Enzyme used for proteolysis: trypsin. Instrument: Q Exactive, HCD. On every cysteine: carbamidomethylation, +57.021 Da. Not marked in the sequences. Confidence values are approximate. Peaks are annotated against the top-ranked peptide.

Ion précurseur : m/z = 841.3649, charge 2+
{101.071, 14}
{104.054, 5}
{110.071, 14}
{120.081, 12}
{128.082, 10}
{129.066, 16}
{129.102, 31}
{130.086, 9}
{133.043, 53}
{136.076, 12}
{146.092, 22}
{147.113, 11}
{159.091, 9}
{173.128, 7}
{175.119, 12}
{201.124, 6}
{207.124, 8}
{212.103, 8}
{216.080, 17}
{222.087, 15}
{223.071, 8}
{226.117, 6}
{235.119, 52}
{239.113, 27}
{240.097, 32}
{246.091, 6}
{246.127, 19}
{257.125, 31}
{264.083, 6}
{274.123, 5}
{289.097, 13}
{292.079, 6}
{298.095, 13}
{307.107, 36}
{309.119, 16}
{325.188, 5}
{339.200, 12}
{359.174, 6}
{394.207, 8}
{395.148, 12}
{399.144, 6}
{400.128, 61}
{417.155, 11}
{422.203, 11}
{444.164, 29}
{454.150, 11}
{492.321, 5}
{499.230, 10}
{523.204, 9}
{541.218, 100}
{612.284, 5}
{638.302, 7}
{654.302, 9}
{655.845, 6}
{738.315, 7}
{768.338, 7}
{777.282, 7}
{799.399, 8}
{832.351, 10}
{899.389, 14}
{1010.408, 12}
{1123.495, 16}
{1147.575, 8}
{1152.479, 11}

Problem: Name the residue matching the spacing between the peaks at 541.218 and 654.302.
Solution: The residue mass of leucine or isoleucine (L/I) is 113.084, which matches the gap of 113.084.

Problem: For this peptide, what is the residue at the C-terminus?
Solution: Glutamine, symbol Q.

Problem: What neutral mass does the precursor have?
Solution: Multiplying (m/z − 1.00728) by 2 gives a neutral mass of 1680.715 Da.

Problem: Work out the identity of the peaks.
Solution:
307.107	y2 +CQ
444.164	y3 +H
541.218	y4 +P
654.302	y5 +L
768.338	y6 +N
899.389	y7 +M
240.097	b2 +(pyro)-QQ
400.128	b3 +C
129.066	y1-H2O
289.097	y2-H2O
523.204	y4-H2O
1152.479	y10-NH3
222.087	b2-H2O
223.071	b2-NH3
1010.408	b9-H2O
1123.495	b10-H2O
212.103	a2
832.351	parent-H2O++
325.188	int. NLP
359.174	int. MNL
395.148	int. PHC
101.071	Q immonium
104.054	M immonium
110.071	H immonium
133.043	C(cam) immonium

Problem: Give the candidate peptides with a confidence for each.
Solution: (pyro)-QQCINGVMNLPHCQ - near certain

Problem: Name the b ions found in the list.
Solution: b2 and b3.

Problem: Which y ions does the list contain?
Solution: y2, y3, y4, y5, y6 and y7.